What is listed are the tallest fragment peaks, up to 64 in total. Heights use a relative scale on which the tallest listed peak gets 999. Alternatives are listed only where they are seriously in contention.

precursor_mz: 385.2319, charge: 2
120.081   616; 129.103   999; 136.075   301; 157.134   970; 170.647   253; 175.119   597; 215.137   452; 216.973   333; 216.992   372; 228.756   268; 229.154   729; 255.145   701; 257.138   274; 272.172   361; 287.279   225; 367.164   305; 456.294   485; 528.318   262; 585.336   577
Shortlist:
#1 ALEALPR (98%)
Elemental formula: C34H60N10O10; Monoisotopic mass: 768.4494 Da; Mass error: -0.2 ppm; Intensity explained: 41%
Labelled peaks: 157.13 a2; 175.12 y1; 255.15 y2-NH3; 272.17 y2; 456.29 y4; 585.34 y5

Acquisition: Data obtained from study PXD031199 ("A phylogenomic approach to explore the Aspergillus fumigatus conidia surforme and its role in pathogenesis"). The sample: material: conidial surface peptides (trypsin shaving); medium: potato dextrose agar. Proteins were proteolysed with trypsin. The experiment used Q Exactive HF as its mass spectrometer.